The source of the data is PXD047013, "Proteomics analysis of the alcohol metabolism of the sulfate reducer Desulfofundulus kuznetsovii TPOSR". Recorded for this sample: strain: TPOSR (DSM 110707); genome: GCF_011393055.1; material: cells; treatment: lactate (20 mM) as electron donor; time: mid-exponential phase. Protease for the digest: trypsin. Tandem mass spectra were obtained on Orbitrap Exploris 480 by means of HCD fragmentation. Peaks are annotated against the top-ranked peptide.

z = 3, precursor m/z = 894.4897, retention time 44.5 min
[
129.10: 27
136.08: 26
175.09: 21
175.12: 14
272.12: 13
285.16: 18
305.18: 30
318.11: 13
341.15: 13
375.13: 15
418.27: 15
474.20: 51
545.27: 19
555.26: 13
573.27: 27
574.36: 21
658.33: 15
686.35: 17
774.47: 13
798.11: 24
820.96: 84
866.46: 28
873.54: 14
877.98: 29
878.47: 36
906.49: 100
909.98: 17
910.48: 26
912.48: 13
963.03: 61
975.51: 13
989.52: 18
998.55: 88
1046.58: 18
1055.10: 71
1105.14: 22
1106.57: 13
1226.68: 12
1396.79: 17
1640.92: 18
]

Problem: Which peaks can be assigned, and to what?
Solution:
y(3) +SAK 305.18
y(4) +I 418.27
y(6) +GV 574.36
y(8) +TV 774.47
y(9) +V 873.54
y(12) +DHT 1226.68
y(14) +GL 1396.79
y(16) +PF 1640.92
y(16)++ 820.96
y(17)++ +N 877.98
y(18)++ +G 906.49
y(19)++ +I 963.03
y(20)++ +A 998.55
y(21)++ +I 1055.10
b(3) +VGD 272.12
b(4) +W[Oxidation] 474.20
b(5) +V 573.27
b(6) +I 686.35
y(21)-NH3++ 1046.58
b(5)-H2O 555.26
a(2) 129.10
IGN internal 285.16
DW[Oxidation] internal 318.11
GDW[Oxidation] internal 375.13

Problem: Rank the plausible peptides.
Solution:
1. VGDW[Oxidation]VIAIGNPFGLDHTVTVGVISAK (confidence 90%)

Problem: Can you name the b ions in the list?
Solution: b3, b4, b5 and b6.

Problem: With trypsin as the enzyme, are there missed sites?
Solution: No missed cleavages.

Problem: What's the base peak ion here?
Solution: Peak m/z 906.49 -> y(18)++: the last 18 residues (GNPFGLDHTVTVGVISAK), charge 2+.